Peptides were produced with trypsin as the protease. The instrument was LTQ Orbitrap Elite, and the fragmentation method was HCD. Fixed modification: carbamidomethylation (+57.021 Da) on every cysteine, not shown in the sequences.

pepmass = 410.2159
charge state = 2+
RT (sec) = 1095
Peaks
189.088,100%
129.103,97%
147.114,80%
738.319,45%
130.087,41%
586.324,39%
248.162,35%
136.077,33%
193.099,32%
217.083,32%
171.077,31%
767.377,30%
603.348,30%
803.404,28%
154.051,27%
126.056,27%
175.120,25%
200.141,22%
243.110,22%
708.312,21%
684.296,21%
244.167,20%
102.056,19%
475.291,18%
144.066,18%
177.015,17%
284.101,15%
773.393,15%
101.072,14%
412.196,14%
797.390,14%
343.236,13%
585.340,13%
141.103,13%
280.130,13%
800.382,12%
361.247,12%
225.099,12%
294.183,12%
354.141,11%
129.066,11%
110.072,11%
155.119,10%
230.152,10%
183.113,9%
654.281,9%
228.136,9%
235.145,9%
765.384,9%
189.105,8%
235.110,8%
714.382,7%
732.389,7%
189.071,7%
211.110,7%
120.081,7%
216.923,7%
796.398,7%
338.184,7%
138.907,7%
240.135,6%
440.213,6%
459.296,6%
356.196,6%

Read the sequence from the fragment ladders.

The neutral mass of the precursor (m/z 410.2159, 2+) is 818.417 Da.

y series, read from the C-terminus, starting from water plus a proton (19.018):
y1 147.114: +128.096 = K
y2 248.162: +101.048 = T
y3 361.247: +113.085 = L/I
y4 475.291: +114.044 = N
y5 603.348: +128.057 = Q
y6 732.389: +129.041 = E
Last y -> MH+ (whole peptide): 87.04 = S

Calculated mass 818.413 Da; matched peptide SEQNLTK. The masses do not tell L from I, so that choice is not read from the ladders.

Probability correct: 0.99
What each peak is: 101.072 imm Q, 102.056 imm E, 129.103 y(1)-H2O, 130.087 y(1)-NH3, 147.114 y(1), 189.088 a(2), 217.083 b(2), 230.152 y(2)-H2O, 248.162 y(2), 343.236 y(3)-H2O, 356.196 int QNL, 361.247 y(3), 475.291 y(4), 585.340 y(5)-H2O, 586.324 y(5)-NH3, 603.348 y(5), 714.382 y(6)-H2O, 732.389 y(6)